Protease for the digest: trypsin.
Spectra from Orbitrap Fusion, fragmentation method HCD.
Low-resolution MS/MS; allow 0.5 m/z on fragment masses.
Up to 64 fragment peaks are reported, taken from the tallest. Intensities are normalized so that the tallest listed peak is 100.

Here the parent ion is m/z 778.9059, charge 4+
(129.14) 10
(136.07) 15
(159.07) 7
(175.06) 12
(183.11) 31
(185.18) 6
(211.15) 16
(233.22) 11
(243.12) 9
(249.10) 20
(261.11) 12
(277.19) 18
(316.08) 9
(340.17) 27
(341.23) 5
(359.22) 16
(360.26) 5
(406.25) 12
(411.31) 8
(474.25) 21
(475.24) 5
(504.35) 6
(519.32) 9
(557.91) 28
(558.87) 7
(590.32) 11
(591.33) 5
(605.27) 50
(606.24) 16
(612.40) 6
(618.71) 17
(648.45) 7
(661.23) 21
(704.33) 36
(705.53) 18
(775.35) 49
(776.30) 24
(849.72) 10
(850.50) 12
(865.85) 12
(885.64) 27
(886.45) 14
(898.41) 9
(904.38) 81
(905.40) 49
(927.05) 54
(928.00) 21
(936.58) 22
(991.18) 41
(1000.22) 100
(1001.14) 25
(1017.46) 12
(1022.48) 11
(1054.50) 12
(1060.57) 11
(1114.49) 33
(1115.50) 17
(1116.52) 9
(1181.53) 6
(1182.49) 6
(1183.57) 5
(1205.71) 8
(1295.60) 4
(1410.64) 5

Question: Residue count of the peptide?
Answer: 28 residues long.

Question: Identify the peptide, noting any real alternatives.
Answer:
- YLELAAQDKSIHTIDATQPLEAVMDAIR (confident, 99%)

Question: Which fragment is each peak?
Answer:
136.07,imm(Y)
175.06,y1
249.10,a2
277.19,b2
359.22,y3
360.26,y3 13C
406.25,b3
474.25,y4
475.24,y4 13C
519.32,b4
557.91,y10++
590.32,b5
591.33,b5 13C
605.27,y5
606.24,y5 13C
661.23,b6
704.33,y6
705.53,y6 13C
775.35,y7
776.30,y7 13C
849.72,b15++
885.64,b16++
904.38,y8 or b8
927.05,b17-H2O++
991.18,b18-H2O++
1000.22,b18++
1017.46,y9
1114.49,y10
1115.50,y10 13C

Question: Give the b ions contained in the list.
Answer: b2, b3, b4, b5, b6, b15, b16 and b18.

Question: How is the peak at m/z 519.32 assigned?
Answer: Identity of m/z 519.32: b4 - the first 4 residues (YLEL), charge 1+.

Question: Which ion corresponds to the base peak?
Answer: The peak at m/z 1000.22 is the ion b18++, which here means the first 18 residues (YLELAAQDKSIHTIDATQ), charge 2+.